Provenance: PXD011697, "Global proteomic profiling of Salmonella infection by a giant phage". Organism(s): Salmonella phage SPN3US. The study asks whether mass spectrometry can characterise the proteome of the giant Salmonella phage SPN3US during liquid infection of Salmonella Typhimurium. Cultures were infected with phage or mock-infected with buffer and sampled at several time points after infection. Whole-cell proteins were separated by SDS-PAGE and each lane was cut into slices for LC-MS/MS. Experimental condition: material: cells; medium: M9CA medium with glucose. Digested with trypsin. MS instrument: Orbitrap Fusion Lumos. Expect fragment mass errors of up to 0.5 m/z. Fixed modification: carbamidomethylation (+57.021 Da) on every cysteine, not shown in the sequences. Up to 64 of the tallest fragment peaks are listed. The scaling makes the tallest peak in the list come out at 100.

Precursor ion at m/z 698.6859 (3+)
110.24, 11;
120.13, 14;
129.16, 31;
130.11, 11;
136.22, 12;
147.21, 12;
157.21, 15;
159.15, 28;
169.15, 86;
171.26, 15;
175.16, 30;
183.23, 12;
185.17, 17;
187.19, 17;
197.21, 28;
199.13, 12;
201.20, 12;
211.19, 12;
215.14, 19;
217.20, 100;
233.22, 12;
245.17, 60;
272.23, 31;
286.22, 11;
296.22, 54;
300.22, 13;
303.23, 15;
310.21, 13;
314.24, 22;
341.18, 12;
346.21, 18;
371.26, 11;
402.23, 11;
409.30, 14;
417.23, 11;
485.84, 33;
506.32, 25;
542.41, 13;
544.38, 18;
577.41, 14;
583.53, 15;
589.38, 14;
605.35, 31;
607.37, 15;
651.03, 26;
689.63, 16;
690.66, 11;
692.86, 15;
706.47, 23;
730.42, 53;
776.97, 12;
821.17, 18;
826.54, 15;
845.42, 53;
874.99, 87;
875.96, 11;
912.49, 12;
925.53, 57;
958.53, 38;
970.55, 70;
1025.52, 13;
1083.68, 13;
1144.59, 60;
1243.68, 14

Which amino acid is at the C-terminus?
Arginine, symbol R.

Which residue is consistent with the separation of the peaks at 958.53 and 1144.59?
A difference of 186.06 is observed; it matches tryptophan (W), residue mass 186.08.

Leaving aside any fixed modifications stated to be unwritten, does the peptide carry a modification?
The answer is no.

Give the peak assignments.
imm. H at 110.24 | y1-H2O at 157.21 | imm. W at 159.15 | y1 at 175.16 | a2 at 217.20 | b2 at 245.17 | y2-NH3 at 286.22 | y2 at 303.23 | b3 at 346.21 | b5 at 542.41 | y4 at 544.38 | precursor-H2O+++ at 692.86 | y6 at 730.42 | y13++ at 776.97 | y14++ at 826.54 | y7 at 845.42 | y15++ at 874.99 | y16++ at 925.53 | y8 at 958.53 | y9 at 1144.59 | y10 at 1243.68

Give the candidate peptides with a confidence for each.
LMTPVDGHVWLDGEQIQR (confidence 99%)

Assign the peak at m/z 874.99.
What appears at m/z 874.99 is y15++, namely the last 15 residues (PVDGHVWLDGEQIQR), charge 2+.

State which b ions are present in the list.
b2, b3 and b5.

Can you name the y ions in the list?
y1, y2, y4, y6, y7, y8, y9, y10, y13, y14, y15 and y16.

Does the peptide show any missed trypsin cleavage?
None were missed.